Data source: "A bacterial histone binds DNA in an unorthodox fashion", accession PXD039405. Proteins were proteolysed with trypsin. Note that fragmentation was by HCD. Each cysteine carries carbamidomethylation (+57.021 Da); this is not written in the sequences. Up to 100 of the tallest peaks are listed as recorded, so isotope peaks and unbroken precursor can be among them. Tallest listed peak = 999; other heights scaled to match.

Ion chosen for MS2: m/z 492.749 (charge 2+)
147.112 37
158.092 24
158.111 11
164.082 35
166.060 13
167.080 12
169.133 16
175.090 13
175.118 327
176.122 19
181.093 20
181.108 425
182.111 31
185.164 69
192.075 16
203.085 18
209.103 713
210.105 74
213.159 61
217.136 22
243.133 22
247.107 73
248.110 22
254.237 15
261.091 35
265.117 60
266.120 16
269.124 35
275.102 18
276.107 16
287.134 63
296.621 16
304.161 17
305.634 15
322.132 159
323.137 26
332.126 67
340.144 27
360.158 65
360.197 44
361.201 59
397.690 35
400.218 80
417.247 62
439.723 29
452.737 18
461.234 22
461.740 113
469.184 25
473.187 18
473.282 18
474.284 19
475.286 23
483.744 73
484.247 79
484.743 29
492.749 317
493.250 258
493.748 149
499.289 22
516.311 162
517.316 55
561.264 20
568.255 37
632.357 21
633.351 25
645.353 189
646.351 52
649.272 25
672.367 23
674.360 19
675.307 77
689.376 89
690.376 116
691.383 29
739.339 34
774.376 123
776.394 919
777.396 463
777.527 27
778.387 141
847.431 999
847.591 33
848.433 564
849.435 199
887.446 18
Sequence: HAMEVLER
Estimated confidence: high
Alternatives: none close
Modified residues: none
Elemental formula: C41H69N13O13S
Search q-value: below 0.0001
Order taken from the database: none
Peak assignments: 175.118 is y1, 304.161 is y2, 417.247 is y3, 516.311 is y4, 645.353 is y5, 776.394 is y6, 847.431 is y7, 209.103 is b2, 340.144 is b3, 469.184 is b4, 568.255 is b5, 158.092 is y1-NH3, 287.134 is y2-NH3, 400.218 is y3-NH3, 499.289 is y4-NH3, 322.132 is b3-H2O, 181.108 is a2, 483.744 is precursor-H2O 2+, 492.749 is precursor 2+, 175.090 is internal-AM-CO, 185.164 is internal-VL-CO, 203.085 is internal-AM, 213.159 is internal-VL, 243.133 is internal-LE, 261.091 is internal-ME, 332.126 is internal-AME, 360.158 is internal-MEV, 176.122 is y1 iso1, 182.111 is a2 iso1, 210.105 is b2 iso1, 323.137 is b3-H2O iso1, 484.247 is precursor-H2O 2+ iso1, 493.250 is precursor 2+ iso1, 493.748 is precursor 2+ iso2, 517.316 is y4 iso1, 646.351 is y5 iso1, 777.396 is y6 iso1, 848.433 is y7 iso1, 849.435 is y7 iso2